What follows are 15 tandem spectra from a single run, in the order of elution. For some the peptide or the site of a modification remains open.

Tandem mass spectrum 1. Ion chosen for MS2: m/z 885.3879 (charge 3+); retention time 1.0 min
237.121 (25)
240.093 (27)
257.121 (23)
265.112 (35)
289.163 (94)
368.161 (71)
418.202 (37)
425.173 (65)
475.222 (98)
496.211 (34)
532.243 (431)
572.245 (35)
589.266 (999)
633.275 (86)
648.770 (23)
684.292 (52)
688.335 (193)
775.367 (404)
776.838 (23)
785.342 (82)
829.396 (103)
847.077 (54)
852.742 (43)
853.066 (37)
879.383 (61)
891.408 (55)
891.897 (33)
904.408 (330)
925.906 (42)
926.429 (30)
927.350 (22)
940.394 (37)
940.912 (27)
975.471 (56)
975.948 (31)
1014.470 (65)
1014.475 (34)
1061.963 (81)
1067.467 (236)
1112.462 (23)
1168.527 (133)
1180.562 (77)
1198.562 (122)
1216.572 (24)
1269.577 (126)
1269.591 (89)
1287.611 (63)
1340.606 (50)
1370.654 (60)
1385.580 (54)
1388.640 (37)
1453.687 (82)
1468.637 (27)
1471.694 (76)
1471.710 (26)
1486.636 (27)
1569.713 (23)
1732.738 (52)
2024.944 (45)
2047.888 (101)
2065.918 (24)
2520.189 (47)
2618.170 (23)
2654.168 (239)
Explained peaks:
b3-98: 240.093
y2: 289.163
b4-98: 368.161
y3: 418.202
b5-98: 425.173
y4: 475.222
b6-98: 496.211
y5: 532.243
y6-17: 572.245
y6: 589.266
b7-98: 633.275
b13-18(2+): 648.770
b14-18(2+): 684.292
y7: 688.335
y8: 775.367
b16-18(2+): 785.342
b9-98: 829.396
parent-98(3+): 852.742
parent-18(3+): 879.383
b18-98(2+): 891.408
y9: 904.408
b18(2+): 940.394
b11-98: 1014.475
b21(2+): 1061.963
y10: 1067.467
b11: 1112.462
y11: 1168.527
b13-98: 1216.572
y12: 1269.577
b14-98: 1287.611
y13: 1340.606
b14: 1385.580
b15-98: 1388.640
b15-18: 1468.637
b15: 1486.636
b17-18: 1732.738
b21-98: 2024.944
b20-18: 2047.888
b20: 2065.918
Rank 1: (+42.01)-S(+79.97)GAQGAHPVGQTTATTYESVGGGENR
How sure: 99%
Alternative assignments: -
Elemental formula: C105H165N34O45P
Calculated monoisotopic mass: 2653.1406 Da

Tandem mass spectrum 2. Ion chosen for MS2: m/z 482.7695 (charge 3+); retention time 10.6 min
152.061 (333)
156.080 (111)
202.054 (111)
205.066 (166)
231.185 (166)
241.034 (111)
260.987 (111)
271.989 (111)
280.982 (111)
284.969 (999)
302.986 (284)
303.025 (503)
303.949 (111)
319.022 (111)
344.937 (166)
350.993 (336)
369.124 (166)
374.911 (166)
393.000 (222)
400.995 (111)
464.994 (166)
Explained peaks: none made
Rank 1: unassigned

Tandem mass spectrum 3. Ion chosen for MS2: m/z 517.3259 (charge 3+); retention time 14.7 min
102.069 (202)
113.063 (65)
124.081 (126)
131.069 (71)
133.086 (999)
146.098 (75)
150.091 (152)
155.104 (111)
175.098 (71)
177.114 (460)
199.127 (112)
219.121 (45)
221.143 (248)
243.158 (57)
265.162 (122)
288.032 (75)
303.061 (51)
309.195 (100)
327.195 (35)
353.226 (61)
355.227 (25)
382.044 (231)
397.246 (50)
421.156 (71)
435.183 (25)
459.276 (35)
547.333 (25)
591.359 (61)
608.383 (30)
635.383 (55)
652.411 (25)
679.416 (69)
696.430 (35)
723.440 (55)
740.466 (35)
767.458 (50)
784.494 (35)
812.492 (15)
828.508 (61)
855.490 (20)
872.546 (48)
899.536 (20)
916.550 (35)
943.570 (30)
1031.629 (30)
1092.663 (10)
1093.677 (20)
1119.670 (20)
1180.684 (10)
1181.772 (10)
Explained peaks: none made
Rank 1: no confident match

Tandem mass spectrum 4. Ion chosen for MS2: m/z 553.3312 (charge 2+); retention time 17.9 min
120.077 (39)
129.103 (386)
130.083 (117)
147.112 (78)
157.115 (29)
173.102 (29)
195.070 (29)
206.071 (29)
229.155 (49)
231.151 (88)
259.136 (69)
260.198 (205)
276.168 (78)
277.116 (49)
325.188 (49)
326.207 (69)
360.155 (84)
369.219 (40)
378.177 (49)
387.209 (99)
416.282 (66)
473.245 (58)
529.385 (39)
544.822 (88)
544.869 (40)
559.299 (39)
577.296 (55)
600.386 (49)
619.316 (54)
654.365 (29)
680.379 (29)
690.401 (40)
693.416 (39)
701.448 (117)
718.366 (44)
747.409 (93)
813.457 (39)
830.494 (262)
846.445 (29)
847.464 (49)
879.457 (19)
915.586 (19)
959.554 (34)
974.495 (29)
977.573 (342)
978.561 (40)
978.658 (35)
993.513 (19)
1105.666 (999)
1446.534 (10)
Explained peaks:
y1-18: 129.103
y1: 147.112
y2: 260.198
b2: 276.168
b3-18: 387.209
y4: 416.282
parent-17(2+): 544.822
b5-18: 559.299
b5: 577.296
y7: 701.448
b7: 747.409
y8-17: 813.457
y8: 830.494
b9: 959.554
y9: 977.573
Rank 1: KFETALGVLK
How sure: 90%
Alternative assignments: -
Elemental formula: C52H88N12O14
Calculated monoisotopic mass: 1104.6543 Da

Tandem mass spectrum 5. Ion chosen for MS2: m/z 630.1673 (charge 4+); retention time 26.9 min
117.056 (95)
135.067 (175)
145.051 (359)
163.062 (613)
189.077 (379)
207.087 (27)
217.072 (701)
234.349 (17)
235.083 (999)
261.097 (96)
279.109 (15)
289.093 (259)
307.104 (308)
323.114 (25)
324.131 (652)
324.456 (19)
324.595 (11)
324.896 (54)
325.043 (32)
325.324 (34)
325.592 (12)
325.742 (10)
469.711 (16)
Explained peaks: none made
Rank 1: unidentified

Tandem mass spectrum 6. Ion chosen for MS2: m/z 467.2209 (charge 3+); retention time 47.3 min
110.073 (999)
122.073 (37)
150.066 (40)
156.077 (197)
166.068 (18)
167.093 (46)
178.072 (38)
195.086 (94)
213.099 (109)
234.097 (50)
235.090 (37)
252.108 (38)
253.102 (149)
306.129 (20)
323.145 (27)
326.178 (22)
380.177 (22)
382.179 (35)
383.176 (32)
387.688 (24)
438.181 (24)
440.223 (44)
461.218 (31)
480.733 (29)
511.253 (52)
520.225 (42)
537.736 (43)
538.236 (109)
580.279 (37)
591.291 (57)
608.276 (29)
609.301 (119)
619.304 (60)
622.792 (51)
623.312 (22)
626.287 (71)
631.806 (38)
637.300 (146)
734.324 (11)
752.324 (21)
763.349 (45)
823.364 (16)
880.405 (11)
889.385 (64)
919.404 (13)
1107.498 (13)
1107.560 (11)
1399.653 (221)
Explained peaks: none made
Rank 1: no peptide assigned

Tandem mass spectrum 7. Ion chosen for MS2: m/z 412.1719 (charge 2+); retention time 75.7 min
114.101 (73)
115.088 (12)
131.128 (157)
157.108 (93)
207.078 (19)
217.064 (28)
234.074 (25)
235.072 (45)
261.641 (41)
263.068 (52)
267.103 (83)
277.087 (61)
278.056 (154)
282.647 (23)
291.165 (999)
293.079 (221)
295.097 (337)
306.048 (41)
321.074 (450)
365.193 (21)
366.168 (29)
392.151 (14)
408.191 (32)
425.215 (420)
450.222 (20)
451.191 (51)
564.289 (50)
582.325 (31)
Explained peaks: none made
Rank 1: not identified

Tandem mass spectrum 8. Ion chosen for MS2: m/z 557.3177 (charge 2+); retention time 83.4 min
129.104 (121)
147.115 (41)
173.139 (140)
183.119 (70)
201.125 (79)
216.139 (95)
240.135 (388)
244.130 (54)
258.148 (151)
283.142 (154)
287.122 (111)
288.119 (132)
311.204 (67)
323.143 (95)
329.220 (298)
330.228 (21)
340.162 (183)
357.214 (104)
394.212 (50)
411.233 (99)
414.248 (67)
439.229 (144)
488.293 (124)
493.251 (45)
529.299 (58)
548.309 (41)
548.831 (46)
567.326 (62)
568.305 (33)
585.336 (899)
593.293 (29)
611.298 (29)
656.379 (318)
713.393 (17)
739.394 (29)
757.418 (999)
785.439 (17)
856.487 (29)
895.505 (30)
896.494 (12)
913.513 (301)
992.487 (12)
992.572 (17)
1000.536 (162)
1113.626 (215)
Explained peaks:
y1-18: 129.104
y1: 147.115
b2: 201.125
b3-18: 240.135
internal SGV: 244.130
b3: 258.148
internal PGQ: 283.142
a4: 329.220
internal PGQG: 340.162
b4: 357.214
internal PGQGV: 439.229
b6: 529.299
parent-18(2+): 548.309
y6-17: 568.305
y6: 585.336
y7: 656.379
y8: 757.418
y9: 856.487
y10-18: 895.505
y10-17: 896.494
y10: 913.513
y11: 1000.536
parent: 1113.626
Rank 1: LSGVTAPGQGVK
How sure: 99%
Alternative assignments: -
Elemental formula: C48H84N14O16
Calculated monoisotopic mass: 1112.6190 Da

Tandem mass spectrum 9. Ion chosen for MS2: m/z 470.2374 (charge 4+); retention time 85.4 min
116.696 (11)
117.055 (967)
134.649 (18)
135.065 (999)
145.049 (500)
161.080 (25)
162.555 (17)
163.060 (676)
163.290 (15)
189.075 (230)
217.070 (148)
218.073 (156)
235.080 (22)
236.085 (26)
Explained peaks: none made
Rank 1: no reliable match

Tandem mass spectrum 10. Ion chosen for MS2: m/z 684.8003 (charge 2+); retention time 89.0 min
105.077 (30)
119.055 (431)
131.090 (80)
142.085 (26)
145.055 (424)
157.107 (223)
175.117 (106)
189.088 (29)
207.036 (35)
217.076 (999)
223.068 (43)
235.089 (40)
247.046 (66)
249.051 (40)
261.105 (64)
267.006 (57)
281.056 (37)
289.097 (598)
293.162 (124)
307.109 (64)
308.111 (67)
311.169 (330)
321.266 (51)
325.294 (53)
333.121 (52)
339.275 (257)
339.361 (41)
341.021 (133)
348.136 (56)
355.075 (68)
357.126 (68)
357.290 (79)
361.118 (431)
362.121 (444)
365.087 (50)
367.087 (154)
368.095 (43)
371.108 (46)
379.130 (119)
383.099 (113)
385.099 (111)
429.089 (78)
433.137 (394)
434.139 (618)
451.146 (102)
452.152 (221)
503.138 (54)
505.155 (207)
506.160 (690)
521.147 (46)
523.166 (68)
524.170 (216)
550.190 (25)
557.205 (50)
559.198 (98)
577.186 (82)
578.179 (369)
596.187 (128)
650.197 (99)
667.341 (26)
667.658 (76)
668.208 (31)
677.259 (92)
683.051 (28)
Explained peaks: none made
Rank 1: unassigned

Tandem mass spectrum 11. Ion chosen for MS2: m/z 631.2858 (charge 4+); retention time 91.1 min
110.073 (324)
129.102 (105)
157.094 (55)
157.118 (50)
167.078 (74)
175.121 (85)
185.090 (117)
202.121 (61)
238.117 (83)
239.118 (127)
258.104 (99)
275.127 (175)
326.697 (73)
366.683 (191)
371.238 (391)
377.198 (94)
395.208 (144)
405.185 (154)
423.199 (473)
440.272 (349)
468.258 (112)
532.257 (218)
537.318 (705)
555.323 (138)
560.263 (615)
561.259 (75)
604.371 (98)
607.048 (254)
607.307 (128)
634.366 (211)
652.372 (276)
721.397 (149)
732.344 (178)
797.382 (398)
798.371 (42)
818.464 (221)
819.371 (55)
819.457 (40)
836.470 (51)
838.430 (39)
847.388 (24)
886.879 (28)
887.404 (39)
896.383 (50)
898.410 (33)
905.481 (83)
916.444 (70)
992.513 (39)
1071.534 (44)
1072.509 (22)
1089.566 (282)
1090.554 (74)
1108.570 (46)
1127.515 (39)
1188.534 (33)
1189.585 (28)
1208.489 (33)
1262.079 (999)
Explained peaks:
H immonium: 110.073
y1: 175.121
b2: 185.090
internal HH: 275.127
y6(2+): 326.697
y3: 371.238
b4-18: 405.185
b4: 423.199
y5-18: 537.318
y5: 555.323
b5: 560.263
y6-18: 634.366
y6: 652.372
y7-98: 721.397
b8-98: 797.382
y8-98: 818.464
y7: 819.371
b18-98(2+): 886.879
y8-18: 898.410
y9-98: 905.481
y8: 916.444
y10-98: 992.513
y11-98: 1089.566
Rank 1: (+42.01)-AATHHPAS(+79.97)PTGGKPSSPS(+79.97)PPSPVR
How sure: 60%
Alternative assignments: (+42.01)-AATHHPAS(+79.97)PTGGKPSSPSPPS(+79.97)PVR (35%)
The peaks do not settle the modification site.

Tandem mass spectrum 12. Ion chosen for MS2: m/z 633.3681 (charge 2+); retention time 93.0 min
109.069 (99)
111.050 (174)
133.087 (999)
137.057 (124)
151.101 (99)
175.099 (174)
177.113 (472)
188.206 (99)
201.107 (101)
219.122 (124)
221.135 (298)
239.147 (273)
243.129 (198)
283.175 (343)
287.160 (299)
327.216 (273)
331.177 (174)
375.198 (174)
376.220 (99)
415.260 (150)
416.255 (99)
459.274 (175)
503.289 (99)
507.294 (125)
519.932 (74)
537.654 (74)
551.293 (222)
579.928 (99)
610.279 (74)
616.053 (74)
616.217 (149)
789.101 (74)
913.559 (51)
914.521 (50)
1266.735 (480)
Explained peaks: none made
Rank 1: no reliable match

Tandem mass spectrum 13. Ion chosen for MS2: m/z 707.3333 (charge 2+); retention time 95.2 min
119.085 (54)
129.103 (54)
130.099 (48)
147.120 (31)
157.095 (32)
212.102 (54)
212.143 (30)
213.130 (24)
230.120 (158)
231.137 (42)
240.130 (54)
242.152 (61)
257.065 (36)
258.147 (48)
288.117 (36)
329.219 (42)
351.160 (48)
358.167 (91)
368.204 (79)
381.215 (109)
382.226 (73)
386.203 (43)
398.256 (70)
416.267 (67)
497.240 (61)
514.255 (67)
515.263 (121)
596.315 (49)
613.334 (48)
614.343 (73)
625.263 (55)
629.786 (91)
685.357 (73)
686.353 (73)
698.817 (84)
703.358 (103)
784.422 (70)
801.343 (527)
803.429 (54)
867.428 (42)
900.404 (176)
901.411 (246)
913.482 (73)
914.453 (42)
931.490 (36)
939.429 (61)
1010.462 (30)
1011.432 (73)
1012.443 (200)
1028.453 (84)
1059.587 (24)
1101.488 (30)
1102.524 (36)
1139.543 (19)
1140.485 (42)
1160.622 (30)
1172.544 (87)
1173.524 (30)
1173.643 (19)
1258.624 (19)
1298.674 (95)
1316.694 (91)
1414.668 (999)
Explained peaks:
a2: 129.103
b2: 157.095
b3-18: 240.130
b3: 258.147
internal SAE: 288.117
y3-98: 329.219
b4: 386.203
b5-17: 497.240
b5: 514.255
b6-17: 596.315
b6: 613.334
y5-18: 625.263
parent-17(2+): 698.817
y7-98: 703.358
y7: 801.343
y8: 900.404
y9-18: 1010.462
y9-17: 1011.432
y9: 1028.453
Rank 1: GVTQQVSAESS(+79.97)LK
How sure: 85%
Alternative assignments: GVTQQVSAES(+79.97)SLK (10%)
The peaks do not settle the modification site.
Elemental formula: C55H97N16O25P
Calculated monoisotopic mass: 1412.6548 Da

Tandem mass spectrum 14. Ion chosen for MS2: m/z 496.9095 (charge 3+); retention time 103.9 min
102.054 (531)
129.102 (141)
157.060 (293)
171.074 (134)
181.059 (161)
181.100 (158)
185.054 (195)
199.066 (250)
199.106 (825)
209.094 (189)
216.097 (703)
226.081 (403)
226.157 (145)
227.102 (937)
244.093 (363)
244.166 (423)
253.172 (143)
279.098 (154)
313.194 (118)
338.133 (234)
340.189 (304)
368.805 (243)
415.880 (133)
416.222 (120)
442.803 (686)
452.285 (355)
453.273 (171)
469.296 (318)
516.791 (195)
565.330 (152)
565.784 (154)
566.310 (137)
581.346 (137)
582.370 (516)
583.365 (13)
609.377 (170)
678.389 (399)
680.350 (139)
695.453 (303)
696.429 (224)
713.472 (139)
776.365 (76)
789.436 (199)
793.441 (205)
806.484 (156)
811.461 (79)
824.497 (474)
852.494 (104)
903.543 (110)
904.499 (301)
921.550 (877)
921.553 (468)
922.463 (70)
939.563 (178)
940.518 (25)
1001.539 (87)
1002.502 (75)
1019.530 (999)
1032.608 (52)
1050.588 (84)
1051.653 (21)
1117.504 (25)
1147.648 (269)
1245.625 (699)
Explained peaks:
E immonium: 102.054
y1-18: 129.102
a2: 216.097
b2-18: 226.081
y2-18: 226.157
b2: 244.093
y2: 244.166
internal PEI: 340.189
y10(3+): 415.880
internal PEII: 453.273
y9-18(2+): 565.784
y5-98: 582.370
internal PEIIR: 609.377
y5: 680.350
y6-98: 695.453
y6: 793.441
y7-98: 824.497
y8-98: 921.553
y8-17: 1002.502
y8: 1019.530
y9-98: 1050.588
y10-98: 1147.648
y10: 1245.625
Rank 1: NEPEPEIIRS(+79.97)PK
How sure: 99%
Alternative assignments: -
Elemental formula: C61H102N17O24P
Calculated monoisotopic mass: 1487.7021 Da

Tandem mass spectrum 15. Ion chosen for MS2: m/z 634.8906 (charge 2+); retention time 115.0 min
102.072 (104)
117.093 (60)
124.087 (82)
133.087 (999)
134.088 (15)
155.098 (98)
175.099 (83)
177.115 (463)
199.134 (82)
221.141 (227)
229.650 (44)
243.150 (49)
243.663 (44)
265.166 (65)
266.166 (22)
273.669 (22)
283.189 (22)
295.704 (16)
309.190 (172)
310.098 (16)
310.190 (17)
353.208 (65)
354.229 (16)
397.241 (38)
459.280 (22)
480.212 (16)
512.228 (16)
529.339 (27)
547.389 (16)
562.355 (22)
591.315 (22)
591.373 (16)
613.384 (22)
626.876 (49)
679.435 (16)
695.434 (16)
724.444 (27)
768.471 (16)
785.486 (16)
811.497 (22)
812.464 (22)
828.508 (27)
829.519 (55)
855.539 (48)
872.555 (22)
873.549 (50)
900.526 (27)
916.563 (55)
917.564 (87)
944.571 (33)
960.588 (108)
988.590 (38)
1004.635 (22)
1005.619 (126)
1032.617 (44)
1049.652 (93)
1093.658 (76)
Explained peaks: none made
Rank 1: unknown

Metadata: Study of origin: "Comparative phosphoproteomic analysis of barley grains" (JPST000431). Embryos isolated from barley seeds; protein extraction, trypsin digestion, phosphopeptide enrichment by HAMMOC (hydroxy acid-modified metal oxide chromatography); LC-MS/MS on a TripleTOF 5600. Conditions of this sample: organism: Hordeum vulgare; material: seed embryo; extract: phosphopeptide enrichment (HAMMOC). The proteins had been digested by trypsin. Source instrument: TripleTOF 5600.